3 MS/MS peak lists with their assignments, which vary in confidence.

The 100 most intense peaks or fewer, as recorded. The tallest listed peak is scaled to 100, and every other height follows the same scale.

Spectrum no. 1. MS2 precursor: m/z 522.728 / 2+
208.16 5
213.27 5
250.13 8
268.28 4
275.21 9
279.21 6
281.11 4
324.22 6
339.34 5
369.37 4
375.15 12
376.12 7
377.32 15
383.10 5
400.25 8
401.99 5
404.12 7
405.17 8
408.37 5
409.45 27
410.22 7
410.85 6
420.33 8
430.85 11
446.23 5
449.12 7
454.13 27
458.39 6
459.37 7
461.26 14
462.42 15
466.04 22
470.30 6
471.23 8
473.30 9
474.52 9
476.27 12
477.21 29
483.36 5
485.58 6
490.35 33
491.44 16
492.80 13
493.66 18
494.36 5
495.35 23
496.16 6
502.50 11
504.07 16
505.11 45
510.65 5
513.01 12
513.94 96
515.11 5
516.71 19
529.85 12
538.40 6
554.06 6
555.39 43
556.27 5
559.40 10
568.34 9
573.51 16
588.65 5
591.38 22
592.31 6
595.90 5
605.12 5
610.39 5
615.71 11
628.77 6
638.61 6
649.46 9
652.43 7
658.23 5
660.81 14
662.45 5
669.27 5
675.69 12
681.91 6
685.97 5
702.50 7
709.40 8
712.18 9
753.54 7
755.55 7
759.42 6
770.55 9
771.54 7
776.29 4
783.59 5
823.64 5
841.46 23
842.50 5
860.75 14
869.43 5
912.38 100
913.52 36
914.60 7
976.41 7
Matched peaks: nothing assigned
Possible peptides: not identified
Measured neutral mass: 1043.441 Da

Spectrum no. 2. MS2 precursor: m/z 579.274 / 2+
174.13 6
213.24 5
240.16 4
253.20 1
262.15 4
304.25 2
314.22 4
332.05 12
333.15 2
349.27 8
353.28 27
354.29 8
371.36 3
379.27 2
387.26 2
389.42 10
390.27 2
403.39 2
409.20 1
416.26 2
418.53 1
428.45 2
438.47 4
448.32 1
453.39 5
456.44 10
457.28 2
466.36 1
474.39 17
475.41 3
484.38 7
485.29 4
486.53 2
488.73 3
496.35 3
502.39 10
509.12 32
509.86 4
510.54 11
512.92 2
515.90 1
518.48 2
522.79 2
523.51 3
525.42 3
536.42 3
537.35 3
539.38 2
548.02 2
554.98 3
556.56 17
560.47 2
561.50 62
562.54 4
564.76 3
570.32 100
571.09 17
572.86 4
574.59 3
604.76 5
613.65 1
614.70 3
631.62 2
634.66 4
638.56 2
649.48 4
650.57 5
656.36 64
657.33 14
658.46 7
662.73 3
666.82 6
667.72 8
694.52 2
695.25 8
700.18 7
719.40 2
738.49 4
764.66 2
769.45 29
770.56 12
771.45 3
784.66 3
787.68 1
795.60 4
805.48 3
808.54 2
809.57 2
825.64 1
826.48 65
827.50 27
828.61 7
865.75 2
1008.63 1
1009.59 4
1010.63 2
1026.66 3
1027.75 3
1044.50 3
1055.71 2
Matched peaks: nothing assigned
Possible peptides: none found
Measured neutral mass: 1156.533 Da

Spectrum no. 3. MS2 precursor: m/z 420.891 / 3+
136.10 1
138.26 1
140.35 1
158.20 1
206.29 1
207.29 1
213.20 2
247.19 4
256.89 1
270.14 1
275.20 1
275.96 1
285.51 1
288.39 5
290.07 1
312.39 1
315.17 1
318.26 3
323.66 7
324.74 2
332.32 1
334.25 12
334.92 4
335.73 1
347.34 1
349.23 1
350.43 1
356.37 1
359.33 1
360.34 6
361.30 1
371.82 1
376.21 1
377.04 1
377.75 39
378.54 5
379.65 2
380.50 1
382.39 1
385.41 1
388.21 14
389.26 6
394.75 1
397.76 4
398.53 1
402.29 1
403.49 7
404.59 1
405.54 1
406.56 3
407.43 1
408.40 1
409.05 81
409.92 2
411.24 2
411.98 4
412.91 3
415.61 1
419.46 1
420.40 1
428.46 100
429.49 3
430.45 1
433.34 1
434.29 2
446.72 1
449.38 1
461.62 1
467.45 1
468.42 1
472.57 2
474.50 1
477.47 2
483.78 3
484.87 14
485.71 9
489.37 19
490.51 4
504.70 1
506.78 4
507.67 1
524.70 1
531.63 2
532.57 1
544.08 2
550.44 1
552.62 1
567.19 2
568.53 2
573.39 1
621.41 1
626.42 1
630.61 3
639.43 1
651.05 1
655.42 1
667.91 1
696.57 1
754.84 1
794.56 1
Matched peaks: 403.49 y3+ +KKK, 428.46 b6++, 247.19 b4-H3PO4++, 483.78 b7-H2O++, 404.59 y3+ isotope
Possible peptides: {"S[+79.9663]S[+79.9663]KKHKKKK selected as M+2": "toss-up"}
Measured neutral mass: 1259.651 Da (M+2 peak)

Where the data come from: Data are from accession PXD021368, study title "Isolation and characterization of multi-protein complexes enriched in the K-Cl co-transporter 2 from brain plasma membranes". The sample material stems from Mus musculus. Sample details: material: forebrain plasma membrane. Instrument of acquisition: LTQ Orbitrap Velos. Fragment tolerance: 0.5 m/z.